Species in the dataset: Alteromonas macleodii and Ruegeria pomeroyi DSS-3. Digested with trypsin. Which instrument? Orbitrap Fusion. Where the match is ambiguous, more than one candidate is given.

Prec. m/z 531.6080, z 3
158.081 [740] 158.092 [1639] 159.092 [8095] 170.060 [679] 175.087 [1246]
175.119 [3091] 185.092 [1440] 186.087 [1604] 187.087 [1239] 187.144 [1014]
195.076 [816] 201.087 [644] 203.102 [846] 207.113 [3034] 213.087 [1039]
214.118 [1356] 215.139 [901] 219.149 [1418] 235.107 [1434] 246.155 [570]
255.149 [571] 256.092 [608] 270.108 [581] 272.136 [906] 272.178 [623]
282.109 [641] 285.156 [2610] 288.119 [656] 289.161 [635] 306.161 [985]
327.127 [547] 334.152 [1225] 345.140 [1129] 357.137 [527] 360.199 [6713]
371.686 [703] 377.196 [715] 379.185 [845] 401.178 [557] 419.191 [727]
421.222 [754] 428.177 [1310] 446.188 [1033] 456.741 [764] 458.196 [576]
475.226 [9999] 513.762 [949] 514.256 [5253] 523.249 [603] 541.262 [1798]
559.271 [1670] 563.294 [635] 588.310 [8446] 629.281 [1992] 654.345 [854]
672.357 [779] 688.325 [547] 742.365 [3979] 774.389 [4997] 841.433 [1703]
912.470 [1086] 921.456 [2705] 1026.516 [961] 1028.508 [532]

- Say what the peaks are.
  475.226 y4; 588.310 y5; 159.092 immonium W; 360.199 y3; 774.389 y6; 175.119 y1; 921.456 y7; 541.262 b6-H2O; 559.271 b6; 158.092 y1-NH3; 186.087 internal-AN; 345.140 internal-GSEA; 187.144 a2; 272.136 y2-NH3; 215.139 b2; 654.345 b7-H2O; 379.185 y6-NH3(2+); 672.357 b7; 288.119 internal-SEA; 201.087 internal-EA; 289.161 y2; 270.108 internal-SEA-H2O; 458.196 y4-NH3

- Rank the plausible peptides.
  LTGSEAIFWLDANR, 99%
Probable second peptide in the scan: ETSFVNAVLDHMAR, 3+, precursor 530.60. Ions: 246.155 y2; 377.196 y3; 514.256 y4; 629.281 y5; 742.365 y6; 841.433 y7; 912.470 y8; 1026.516 y9